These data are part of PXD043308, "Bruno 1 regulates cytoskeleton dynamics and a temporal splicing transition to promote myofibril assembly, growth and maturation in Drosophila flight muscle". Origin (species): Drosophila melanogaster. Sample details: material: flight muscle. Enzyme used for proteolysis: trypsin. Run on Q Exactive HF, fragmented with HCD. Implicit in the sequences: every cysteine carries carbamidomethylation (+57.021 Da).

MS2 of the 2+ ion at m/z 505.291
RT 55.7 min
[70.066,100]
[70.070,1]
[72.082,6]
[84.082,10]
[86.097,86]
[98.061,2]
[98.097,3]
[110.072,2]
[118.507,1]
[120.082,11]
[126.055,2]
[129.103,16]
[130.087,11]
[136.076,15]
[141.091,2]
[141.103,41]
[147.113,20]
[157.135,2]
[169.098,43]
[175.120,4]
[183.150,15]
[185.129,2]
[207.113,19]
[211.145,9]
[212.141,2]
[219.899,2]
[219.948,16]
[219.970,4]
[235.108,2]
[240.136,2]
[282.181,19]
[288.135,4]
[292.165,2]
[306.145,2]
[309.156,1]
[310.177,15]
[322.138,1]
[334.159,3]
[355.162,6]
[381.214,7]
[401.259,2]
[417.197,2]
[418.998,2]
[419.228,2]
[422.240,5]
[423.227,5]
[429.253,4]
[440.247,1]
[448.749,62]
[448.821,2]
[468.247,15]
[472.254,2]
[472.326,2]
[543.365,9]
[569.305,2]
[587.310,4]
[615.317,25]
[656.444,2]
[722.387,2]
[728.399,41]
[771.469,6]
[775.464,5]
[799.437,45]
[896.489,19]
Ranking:
#1 IPALFSAYK - 99%
Mods: none | Formula: C50H76N10O12 | Theoretical neutral mass: 1008.5644 Da | Species: Drosophila melanogaster | Order not fixed by the main ion series: none
Marked peaks:
- y1, 147.113
- y2, 310.177
- y3, 381.214
- y4, 468.247
- y5, 615.317
- y6, 728.399
- y7, 799.437
- y8, 896.489
- y8²⁺, 448.749
- b2, 211.145
- b3, 282.181
- y1-H2O, 129.103
- y1-NH3, 130.087
- y2-H2O, 292.165
- a2, 183.150
- int PA-CO, 141.103
- int AL-CO, 157.135
- int PA, 169.098
- int AL, 185.129
- int FS-CO, 207.113
- int FS, 235.108
- int FSA-H2O, 288.135
- int FSA, 306.145
- int SAY, 322.138
- int ALFS, 419.228
- int PALF, 429.253
- imm. P, 70.066
- imm. K-NH3, 84.082
- imm. L/I, 86.097
- imm. F, 120.082
- imm. Y, 136.076